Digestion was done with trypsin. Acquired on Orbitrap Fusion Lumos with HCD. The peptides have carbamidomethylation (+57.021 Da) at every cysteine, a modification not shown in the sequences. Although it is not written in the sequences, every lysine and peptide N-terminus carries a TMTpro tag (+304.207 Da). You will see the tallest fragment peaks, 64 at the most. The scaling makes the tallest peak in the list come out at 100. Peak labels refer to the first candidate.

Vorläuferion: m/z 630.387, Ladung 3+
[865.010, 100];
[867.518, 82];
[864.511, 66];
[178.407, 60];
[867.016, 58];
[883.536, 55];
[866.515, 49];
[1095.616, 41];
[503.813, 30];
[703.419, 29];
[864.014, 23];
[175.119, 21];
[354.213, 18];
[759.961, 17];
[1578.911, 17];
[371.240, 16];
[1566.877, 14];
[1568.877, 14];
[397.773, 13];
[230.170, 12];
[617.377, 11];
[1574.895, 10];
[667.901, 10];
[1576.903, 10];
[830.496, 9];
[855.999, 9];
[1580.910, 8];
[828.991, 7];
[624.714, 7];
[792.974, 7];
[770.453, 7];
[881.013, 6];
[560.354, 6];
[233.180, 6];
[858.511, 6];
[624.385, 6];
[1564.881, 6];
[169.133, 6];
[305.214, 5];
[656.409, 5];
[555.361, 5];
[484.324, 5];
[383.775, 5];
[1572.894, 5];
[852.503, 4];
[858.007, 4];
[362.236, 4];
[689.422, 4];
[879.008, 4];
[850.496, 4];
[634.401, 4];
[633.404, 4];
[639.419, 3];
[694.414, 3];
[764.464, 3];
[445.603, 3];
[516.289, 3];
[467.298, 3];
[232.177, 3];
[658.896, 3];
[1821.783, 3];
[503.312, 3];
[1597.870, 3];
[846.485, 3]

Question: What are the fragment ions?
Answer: 175.119 -> y1 +R | 371.240 -> y3 +PV | 484.324 -> y4 +L | 555.361 -> y5 +A | 656.409 -> y6 +T | 770.453 -> y7 +N | 883.536 -> y8 +L | 1095.616 -> y10 +PD | 764.464 -> y11^2 +K | 362.236 -> b1 +G | 397.773 -> b2^2 +K | 503.813 -> b4^2 +PD | 560.354 -> b5^2 +L | 617.377 -> b6^2 +N | 667.901 -> b7^2 +T | 703.419 -> b8^2 +A | 759.961 -> b9^2 +L | 354.213 -> y3-17 | 467.298 -> y4-17 | 866.515 -> y8-17 | 658.896 -> b7-18^2 | 694.414 -> b8-18^2 | 624.385 -> parent-18^3 | 624.714 -> parent-17^3 | 305.214 -> cleaved tag

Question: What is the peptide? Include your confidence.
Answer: {"GKPDLNTALPVR": "99%"}

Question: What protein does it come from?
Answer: Methyl-CpG-binding domain protein 3 (MBD3, O95983), residues 91 to 102.

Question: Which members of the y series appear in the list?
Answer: y1, y3, y4, y5, y6, y7, y8, y10 and y11.

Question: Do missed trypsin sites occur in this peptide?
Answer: None were missed.